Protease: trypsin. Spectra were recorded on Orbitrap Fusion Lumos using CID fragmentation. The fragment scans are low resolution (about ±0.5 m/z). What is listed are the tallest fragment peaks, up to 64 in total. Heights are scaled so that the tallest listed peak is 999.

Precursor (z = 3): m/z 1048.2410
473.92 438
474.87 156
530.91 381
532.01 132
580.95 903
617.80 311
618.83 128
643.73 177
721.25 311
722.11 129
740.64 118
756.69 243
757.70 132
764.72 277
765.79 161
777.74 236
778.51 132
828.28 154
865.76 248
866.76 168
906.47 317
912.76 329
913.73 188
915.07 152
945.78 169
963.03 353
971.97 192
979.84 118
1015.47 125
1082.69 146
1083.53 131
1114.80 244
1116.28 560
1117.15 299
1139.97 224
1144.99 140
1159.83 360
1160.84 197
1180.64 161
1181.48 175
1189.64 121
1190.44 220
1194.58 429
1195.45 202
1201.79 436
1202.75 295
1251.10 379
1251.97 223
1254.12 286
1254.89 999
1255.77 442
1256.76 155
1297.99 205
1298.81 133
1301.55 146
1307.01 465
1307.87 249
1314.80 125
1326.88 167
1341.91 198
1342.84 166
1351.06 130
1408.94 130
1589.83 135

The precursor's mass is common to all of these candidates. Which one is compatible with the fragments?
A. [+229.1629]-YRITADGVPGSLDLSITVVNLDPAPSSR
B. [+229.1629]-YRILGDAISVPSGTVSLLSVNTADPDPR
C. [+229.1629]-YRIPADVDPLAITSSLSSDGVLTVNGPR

Select C ([+229.1629]-YRIPADVDPLAITSSLSSDGVLTVNGPR). How many b and y ions match? 5 for A, 5 for B and 23 for C.

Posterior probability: 90%
Peak assignments: 1116.28 is b19(2+), 1201.79 is y12, 1194.58 is b21(2+), 1251.10 is b22(2+), 1159.83 is b8, 912.76 is y9, 721.25 is b11(2+), 1202.75 is y12 isotope, 1114.80 is y11, 756.69 is y7, 777.74 is b12(2+), 1297.99 is y26(2+), 1341.91 is a10 or b24-H2O(2+), 1160.84 is b8 isotope, 971.97 is b16(2+), 913.73 is y9 isotope, 945.78 is b6, 828.28 is b13(2+), 915.07 is b15(2+), 1301.55 is b23(2+), 1144.99 is b20(2+), 757.70 is y7 isotope, 1351.06 is b24(2+), 1015.47 is b17(2+), 1314.80 is y13